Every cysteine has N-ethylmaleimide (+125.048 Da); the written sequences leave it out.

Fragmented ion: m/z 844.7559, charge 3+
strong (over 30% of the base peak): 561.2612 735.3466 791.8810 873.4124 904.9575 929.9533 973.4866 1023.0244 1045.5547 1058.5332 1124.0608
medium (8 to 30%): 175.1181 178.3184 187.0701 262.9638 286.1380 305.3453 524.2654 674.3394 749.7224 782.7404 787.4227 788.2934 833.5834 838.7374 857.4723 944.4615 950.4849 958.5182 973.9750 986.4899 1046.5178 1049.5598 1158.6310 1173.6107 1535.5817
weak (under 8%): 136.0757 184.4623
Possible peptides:
  GEVMAVHYRPEEAIYLIPSSDR | 99%
Mods: none
Formula: C112H174N30O35S
Backbone bonds with an ion: 12 of 21
Precursor neutral mass: 2531.246 Da
Order taken from the database: G1-E2, Y8-A13, P18-D21
Fragment assignments: y1 +R = 175.1181, y5 = 561.2612, y6 +I = 674.3394, y7 +L = 787.4227, y8 +Y = 950.4849, y15^2 = 904.9575, y16^2 +H = 973.4866, y17^2 +V = 1023.0244, y18^2 +A = 1058.5332, y19^2 +M = 1124.0608, y20^2 +V = 1173.6107, b2 +GE = 187.0701, b3 +V = 286.1380, b13^2 = 735.3466, b14^2 +I = 791.8810, b15^2 +Y = 873.4124, b16^2 +L = 929.9533, b17^2 +I = 986.4899, y9-H2O = 1045.5547, precursor-H2O^3 = 838.7374, imm(Y) = 136.0757

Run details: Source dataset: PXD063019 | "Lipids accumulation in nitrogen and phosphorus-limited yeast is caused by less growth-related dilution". Species listed for the study: Yarrowia lipolytica and Rhodotorula toruloides. Recorded for this sample: strain: IFO0880; material: cells; method: label-free data-dependent acquisition, Orbitrap Fusion Lumos. Proteins were cut into peptides with trypsin. Spectra were acquired by HCD fragmentation.